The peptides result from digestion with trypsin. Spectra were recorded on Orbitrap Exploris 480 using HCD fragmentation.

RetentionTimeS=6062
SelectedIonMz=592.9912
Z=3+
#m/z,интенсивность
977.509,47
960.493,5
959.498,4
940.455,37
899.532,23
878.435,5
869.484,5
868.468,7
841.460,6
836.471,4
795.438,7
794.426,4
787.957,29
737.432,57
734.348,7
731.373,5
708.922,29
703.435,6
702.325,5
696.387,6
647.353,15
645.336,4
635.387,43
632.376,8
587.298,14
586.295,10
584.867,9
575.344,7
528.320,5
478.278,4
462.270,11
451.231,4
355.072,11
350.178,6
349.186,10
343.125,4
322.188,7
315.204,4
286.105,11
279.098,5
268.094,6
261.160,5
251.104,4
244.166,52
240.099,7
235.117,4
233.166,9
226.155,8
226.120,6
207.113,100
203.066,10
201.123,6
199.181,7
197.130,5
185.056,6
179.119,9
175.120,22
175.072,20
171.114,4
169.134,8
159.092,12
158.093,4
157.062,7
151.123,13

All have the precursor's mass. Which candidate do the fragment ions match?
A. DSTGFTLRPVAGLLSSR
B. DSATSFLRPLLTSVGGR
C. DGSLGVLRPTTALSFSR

Option A, DSTGFTLRPVAGLLSSR. Compare the matched b and y ions: 14 for A, 7 for B and 1 for C.

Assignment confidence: confident, 99%
Ions assigned: 737.432 (y14++) | 635.387 (y12++) | 708.922 (y13++) | 787.957 (y15++) | 899.532 (y9) | 175.120 (y1) | 175.072 (a2) | 286.105 (b3-H2O) | 462.270 (y4) | 203.066 (b2) | 349.186 (y3) | 584.867 (y11++) | 632.376 (y6) | 575.344 (y5) | 185.056 (b2-H2O) | 878.435 (b8) | 528.320 (y10++) | 343.125 (b4-H2O) | 158.093 (y1-NH3)